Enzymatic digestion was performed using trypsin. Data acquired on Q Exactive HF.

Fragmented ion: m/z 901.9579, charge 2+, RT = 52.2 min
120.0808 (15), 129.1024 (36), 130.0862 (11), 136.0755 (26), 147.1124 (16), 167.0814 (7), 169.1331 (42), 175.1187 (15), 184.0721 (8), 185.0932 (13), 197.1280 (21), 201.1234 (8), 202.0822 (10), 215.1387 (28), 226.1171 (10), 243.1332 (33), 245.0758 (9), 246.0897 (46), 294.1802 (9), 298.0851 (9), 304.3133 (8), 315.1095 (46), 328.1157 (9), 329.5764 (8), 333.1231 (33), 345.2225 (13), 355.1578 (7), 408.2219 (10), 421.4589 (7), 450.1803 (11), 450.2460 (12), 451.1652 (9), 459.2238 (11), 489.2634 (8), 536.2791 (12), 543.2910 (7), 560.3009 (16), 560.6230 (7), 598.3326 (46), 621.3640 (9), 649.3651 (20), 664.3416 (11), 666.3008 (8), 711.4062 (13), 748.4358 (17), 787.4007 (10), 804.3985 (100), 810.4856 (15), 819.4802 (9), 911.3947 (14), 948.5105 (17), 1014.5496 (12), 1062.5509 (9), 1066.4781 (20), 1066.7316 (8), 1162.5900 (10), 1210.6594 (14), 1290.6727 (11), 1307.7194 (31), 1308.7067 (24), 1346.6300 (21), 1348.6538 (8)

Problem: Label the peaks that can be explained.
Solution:
mz,ion
147.11,y1 +K
489.26,y4 +ENV
560.30,y5 +A
1014.55,y9
1210.66,y11 +PV
1307.72,y12 +P
246.09,b2 +MN
333.12,b3 +S
129.10,y1-H2O
130.09,y1-NH3
315.11,b3-H2O
294.18,internal-PPV
408.22,internal-PPVN
536.28,internal-PPVNQ
649.37,internal-PPVNQL
136.08,imm. Y

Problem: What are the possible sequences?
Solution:
#1 MNSYPPVNQLVAENVK - confident

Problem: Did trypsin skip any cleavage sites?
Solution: No site was missed.

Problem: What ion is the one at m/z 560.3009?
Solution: The ion y5 gives the peak at m/z 560.3009; it corresponds to the last 5 residues (AENVK), charge 1+.

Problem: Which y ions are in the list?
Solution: y1, y4, y5, y9, y11 and y12.

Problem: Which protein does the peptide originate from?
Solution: UPF0619 GPI-anchored membrane protein AFUA_3G00880 (CNMCM8927_001302, A0AAN5YHD3, Aspergillus lentulus), residues 55 to 70 (not unique: other genes encoding it, 1).